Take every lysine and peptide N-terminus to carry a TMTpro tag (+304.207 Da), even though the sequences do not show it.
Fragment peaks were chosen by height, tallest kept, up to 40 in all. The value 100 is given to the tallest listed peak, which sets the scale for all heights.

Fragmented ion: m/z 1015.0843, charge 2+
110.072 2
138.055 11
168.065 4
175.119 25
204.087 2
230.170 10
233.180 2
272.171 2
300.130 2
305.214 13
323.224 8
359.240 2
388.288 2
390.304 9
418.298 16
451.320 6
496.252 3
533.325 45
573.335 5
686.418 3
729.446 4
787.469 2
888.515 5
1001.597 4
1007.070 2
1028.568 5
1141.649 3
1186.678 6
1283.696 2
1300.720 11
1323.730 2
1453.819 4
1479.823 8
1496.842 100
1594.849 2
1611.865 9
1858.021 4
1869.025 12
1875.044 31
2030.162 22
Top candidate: IDPVNGQITTIAVLDR
Reliability: 99%
Other candidates: none close
PTMs: only the fixed ones
Formula: C83[13C]7H154N22[15N]2O28
Precursor error: +0.0 ppm
Intensity explained: 69%
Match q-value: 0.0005
Measured neutral mass: 2028.154 Da
Stretches of unproven order: P3-V4, G6-Q7, A12-D15
Explained peaks:
1496.84,y14
533.33,b2
175.12,y1
418.30,b1
305.21,whole tag
1300.72,y12
390.30,a1
1611.87,y15
1479.82,y14-NH3
1186.68,y11
888.52,y8
1028.57,b7
573.34,y5
1001.60,y9
729.45,b4
1141.65,b8
496.25,int PVNGQ
686.42,y6
787.47,y7
1594.85,y15-NH3
1283.70,y12-NH3
300.13,int NGQ

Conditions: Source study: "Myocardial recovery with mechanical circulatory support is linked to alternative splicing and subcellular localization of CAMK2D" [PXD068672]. The sample was taken from Homo sapiens. Experimental condition: material: left ventricular myocardium. Peptides were generated by digestion with trypsin. The measurements were made on Q Exactive HF-X. Charge deconvolution was applied to those fragments whose charge was readable.